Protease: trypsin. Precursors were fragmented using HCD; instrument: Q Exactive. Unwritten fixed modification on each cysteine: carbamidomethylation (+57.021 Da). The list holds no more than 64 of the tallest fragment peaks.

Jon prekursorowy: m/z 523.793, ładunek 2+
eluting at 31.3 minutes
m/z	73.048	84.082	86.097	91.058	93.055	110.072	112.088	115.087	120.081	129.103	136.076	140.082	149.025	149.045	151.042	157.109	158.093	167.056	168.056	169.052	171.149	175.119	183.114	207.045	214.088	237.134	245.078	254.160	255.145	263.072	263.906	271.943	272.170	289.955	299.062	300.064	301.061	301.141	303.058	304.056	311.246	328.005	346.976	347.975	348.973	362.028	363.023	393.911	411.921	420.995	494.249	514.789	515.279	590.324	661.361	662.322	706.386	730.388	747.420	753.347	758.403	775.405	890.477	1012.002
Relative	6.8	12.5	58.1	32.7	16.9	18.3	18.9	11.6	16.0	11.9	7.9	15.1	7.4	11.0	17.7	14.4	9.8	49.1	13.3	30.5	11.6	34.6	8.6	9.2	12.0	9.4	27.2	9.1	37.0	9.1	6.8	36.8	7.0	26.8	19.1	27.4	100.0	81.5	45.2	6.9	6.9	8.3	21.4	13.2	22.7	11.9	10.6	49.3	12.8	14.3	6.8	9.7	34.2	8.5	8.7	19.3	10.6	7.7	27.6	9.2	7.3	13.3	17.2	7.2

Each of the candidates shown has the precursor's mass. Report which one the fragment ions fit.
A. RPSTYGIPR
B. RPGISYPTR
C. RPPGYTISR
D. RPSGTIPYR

Choice A (RPSTYGIPR).

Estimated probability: 99%
Matched peaks: 86.097: immonium L/I, 255.145: y2-NH3, 175.119: y1, 515.279: p-NH3^2+, 662.322: b6, 112.088: immonium R-NH3, 890.477: y8, 157.109: y1-H2O, 775.405: b7, 706.386: y6, 158.093: y1-NH3, 514.789: p-H2O^2+, 237.134: b2-NH3, 254.160: b2, 136.076: immonium Y, 272.170: y2